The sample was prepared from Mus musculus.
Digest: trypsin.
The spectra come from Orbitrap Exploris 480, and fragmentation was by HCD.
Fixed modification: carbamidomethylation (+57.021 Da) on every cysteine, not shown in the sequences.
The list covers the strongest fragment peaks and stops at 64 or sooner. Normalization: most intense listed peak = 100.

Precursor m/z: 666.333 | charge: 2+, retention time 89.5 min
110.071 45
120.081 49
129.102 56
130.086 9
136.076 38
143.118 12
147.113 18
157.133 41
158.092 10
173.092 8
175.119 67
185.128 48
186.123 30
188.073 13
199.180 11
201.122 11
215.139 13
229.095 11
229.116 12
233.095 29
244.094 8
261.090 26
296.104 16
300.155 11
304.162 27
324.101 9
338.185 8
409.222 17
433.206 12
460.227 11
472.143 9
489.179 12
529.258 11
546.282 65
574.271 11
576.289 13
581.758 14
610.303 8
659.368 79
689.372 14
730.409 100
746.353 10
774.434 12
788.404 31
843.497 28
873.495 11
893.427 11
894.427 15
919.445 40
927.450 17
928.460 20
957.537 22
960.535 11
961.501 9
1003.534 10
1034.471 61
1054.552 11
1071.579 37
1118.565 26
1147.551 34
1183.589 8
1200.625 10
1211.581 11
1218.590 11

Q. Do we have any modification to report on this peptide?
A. No, none.

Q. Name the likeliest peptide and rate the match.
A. MENNLALLEER, near certain

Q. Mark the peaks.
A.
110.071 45 ?
120.081 49 ?
129.102 56 ?
130.086 9 ?
136.076 38 ?
143.118 12 ?
147.113 18 ?
157.133 41 ?
158.092 10 y1-NH3
173.092 8 ?
175.119 67 y1
185.128 48 ?
186.123 30 ?
188.073 13 ?
199.180 11 ?
201.122 11 ?
215.139 13 ?
229.095 11 ?
229.116 12 ?
233.095 29 a2
244.094 8 ?
261.090 26 b2
296.104 16 ?
300.155 11 ?
304.162 27 y2
324.101 9 ?
338.185 8 ?
409.222 17 ?
433.206 12 y3
460.227 11 ?
472.143 9 b4-NH3
489.179 12 b4
529.258 11 y4-NH3
546.282 65 y4
574.271 11 ?
576.289 13 ?
581.758 14 ?
610.303 8 ?
659.368 79 y5
689.372 14 ?
730.409 100 y6
746.353 10 ?
774.434 12 ?
788.404 31 ?
843.497 28 y7
873.495 11 ?
893.427 11 ?
894.427 15 ?
919.445 40 ?
927.450 17 ?
928.460 20 ?
957.537 22 y8
960.535 11 ?
961.501 9 ?
1003.534 10 ?
1034.471 61 ?
1054.552 11 y9-NH3
1071.579 37 y9
1118.565 26 ?
1147.551 34 ?
1183.589 8 y10-NH3
1200.625 10 y10
1211.581 11 ?
1218.590 11 ?
Apparently also in the isolation window: LALDMEIHAYR (2+), giving b2 185.128, y2 338.185, y3 409.222, y6 788.404, y7 919.445, y8 1034.471, y9 1147.551, y10 1218.590